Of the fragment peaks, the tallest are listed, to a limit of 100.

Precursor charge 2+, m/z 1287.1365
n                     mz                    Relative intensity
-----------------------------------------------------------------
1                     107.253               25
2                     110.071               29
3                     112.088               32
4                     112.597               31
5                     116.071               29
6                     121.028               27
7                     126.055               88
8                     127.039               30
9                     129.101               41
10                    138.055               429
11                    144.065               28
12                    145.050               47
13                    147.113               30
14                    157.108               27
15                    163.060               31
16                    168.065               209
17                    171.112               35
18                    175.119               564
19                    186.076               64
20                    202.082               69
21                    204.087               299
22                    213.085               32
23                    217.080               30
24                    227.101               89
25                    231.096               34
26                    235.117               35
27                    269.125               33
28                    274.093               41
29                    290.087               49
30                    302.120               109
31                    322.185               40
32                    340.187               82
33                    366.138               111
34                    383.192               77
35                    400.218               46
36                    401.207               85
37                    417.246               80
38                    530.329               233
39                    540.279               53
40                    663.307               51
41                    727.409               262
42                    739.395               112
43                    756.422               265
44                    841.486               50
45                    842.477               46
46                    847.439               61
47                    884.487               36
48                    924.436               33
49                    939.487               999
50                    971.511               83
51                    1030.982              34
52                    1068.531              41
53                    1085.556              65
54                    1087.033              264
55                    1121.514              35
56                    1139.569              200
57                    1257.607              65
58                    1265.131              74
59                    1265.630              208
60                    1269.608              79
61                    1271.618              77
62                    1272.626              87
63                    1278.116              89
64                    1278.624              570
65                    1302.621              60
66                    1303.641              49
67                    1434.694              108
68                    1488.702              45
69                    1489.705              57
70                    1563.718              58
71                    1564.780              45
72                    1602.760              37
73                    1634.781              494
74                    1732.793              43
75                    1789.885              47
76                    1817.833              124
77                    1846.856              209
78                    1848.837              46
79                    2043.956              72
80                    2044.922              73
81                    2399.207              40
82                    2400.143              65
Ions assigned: y1 175.119; y3 417.246; y4 530.329; y6 756.422; y7 884.487; y8 971.511; y9 1085.556; y10 1271.618; y11 1434.694; y12 1563.718; y13 1634.781; y15 1846.856; y18^2 1087.033; b2 171.112; b4 401.207; b7 727.409; b9 939.487; b11 1139.569; b12 1302.621; b13 1488.702; b14 1602.760; b16 1817.833; b18 2043.956; y1-H2O 157.108; y3-NH3 400.218; y6-NH3 739.395; y9-NH3 1068.531; y14-NH3 1732.793; b4-H2O 383.192; prec-H2O^2 1278.116; prec-NH3^2 1278.624; int(NS) 202.082; int(PD) 213.085; int(PE) 227.101; int(TE) 231.096; int(PEI) 340.187; imm R-NH3 112.088; y10 iso1 1272.626; b13 iso1 1489.705
What it could be: {"AVTELGRPDAEYWNSQPEILER": "confident"}
Calculated monoisotopic mass: 2572.2558 Da | Error: +1.0 ppm | Share of listed intensity explained: 66% | Bond coverage: 14 of 21 | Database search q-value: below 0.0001 | Observed mass: 2572.258 Da

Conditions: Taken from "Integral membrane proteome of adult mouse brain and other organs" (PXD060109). The sample was prepared from Mus musculus. Recorded for this sample: genotype: wild type; material: lung; extract: integral membrane fraction (carbonate-extracted); time: adult. The sample was digested using trypsin.